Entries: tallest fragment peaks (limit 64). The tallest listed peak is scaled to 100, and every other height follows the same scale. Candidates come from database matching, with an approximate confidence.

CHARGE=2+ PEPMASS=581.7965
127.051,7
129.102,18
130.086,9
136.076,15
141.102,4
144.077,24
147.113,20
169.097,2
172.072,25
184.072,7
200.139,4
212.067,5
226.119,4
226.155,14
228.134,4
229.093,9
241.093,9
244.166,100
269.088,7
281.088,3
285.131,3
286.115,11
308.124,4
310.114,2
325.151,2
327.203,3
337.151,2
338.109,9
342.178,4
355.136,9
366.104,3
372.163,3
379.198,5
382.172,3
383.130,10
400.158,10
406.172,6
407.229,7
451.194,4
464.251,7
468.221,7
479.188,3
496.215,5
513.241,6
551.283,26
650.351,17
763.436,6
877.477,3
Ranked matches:
- [Carbamidomethyl]-GGNNLVSGYPK [60%]
Observed mass: 1161.578 Da
Assignments:
244.166  y2+
551.283  y5+
172.072  b2+
144.077  a2+
147.113  y1+
129.102  y1-H2O+
650.351  y6+
136.076  Imm-Y
226.155  y2-H2O+
286.115  b3+
383.130  b4-NH3+
400.158  b4+
229.093  internal NN
130.086  y1-NH3+
464.251  y4+
269.088  b3-NH3+
407.229  y3+
763.436  y7+
513.241  b5+
496.215  b5-NH3+
342.178  internal NNL
308.124  internal SGY
228.134  internal NL
200.139  internal NL-CO
372.163  a4+
877.477  y8+
327.203  internal NLV

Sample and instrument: Sample source (organism): Rattus norvegicus. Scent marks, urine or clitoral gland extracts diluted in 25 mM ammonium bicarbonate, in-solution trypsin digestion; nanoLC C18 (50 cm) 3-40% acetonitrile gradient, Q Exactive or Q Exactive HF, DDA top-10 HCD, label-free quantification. Sample conditions: method: nanoLC-MS/MS, data-dependent acquisition, label-free. Digestion: trypsin.